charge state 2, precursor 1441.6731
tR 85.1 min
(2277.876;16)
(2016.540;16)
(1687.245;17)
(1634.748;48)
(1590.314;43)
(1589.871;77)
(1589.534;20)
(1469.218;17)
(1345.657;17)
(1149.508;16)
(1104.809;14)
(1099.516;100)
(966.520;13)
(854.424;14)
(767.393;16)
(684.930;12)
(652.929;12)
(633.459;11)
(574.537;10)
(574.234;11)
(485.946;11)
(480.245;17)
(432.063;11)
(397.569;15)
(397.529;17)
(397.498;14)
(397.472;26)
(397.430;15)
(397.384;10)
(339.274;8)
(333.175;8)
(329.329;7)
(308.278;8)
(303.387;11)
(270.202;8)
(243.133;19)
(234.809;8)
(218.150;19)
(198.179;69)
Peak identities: 218.150 = y2; 333.175 = y3; 480.245 = y4; 767.393 = y7; 854.424 = y8; 1099.516 = y11; 1345.657 = y13; 1634.748 = y16
Sequences that fit:
1. GILEYTEDEVVSSDFVGSTSSSIFDAK - 0.90
Elemental formula: C126H192N28O49 | Error: -2.7 ppm | Matched intensity: 30% | Backbone bonds with an ion: 8 of 26 | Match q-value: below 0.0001 | Order not fixed by the main ion series: G1-V11, S12-D14, F15-V16, G17-T19, S21-I23, A26-K27

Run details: The sample originates from Schistosoma mansoni. Conditions of this sample: material: esophageal fragment of adult worm; time: adult, 45 days after mouse infection. Protease for the digest: trypsin. Instrument used: Q Exactive HF.